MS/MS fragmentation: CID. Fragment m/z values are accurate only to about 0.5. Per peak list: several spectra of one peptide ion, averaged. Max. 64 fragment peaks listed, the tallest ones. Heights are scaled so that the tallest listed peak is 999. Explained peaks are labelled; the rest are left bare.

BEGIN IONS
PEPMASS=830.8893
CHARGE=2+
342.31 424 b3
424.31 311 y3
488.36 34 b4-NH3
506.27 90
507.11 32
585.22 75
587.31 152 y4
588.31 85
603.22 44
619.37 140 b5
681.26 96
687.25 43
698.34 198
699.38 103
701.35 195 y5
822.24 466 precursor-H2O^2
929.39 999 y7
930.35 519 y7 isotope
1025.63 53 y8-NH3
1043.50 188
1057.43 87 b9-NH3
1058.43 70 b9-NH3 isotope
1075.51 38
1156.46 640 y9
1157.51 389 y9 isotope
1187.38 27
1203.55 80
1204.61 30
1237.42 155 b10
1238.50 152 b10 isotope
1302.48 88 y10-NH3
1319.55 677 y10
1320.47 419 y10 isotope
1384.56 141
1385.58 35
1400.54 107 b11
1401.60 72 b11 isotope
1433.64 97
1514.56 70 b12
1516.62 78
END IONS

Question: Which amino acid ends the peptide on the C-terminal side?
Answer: Lysine (K)

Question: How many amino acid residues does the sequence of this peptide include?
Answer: Residues: 13.

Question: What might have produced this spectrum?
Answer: NNLYNINNNYYNK
Probability: 99%

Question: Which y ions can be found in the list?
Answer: y3, y4, y5, y7, y9 and y10.

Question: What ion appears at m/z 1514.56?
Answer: The identity of the m/z 1514.56 peak is b12: the first 12 residues (NNLYNINNNYYN), charge 1+.

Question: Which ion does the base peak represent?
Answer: m/z 929.39 is labelled y7, which refers to the last 7 residues (NNNYYNK), charge 1+.